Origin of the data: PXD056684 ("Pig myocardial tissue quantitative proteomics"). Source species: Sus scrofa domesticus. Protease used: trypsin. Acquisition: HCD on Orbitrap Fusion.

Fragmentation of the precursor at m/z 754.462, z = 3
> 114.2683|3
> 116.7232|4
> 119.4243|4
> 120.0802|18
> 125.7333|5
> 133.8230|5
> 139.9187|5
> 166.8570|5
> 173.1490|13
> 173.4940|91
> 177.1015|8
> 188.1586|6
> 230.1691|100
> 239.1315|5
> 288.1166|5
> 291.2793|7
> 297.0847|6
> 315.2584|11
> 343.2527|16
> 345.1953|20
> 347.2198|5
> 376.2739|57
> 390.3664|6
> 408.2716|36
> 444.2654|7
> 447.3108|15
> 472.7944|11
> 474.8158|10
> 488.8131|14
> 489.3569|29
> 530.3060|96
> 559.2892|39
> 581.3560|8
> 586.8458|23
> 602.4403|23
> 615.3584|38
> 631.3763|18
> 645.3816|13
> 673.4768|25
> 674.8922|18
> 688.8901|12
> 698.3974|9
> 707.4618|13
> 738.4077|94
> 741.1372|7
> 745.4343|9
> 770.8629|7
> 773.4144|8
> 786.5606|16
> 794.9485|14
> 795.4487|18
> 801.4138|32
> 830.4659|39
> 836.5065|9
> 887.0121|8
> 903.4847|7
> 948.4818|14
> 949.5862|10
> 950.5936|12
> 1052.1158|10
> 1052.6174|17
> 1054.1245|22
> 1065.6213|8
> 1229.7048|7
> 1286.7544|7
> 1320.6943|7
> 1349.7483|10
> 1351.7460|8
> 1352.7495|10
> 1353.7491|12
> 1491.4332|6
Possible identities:
- [TMT6plex]-LFK[TMT6plex]EPSEADIALLK[TMT6plex]	0.99
Mods: a TMT 6/10/11-plex tag on the N-terminus, a TMT 6/10/11-plex tag on K3 and a TMT 6/10/11-plex tag on K14
Formula: C97[13C]12H180N19[15N]3O28
Bond coverage: 8 of 13
Observed mass: 2260.364 Da
Annotated peaks: 376.2739 [y1]; 489.3569 [y2]; 602.4403 [y3]; 673.4768 [y4]; 786.5606 [y5]; 343.2527 [b1]; 488.8131 [b4^2]; 645.3816 [b7^2]; 738.4077 [b9^2]; 794.9485 [b10^2]; 830.4659 [b11^2]; 887.0121 [b12^2]; 315.2584 [a1]; 288.1166 [int SEA]; 120.0802 [imm. F]; 230.1691 [whole tag]; 795.4487 [b10^2 M+1]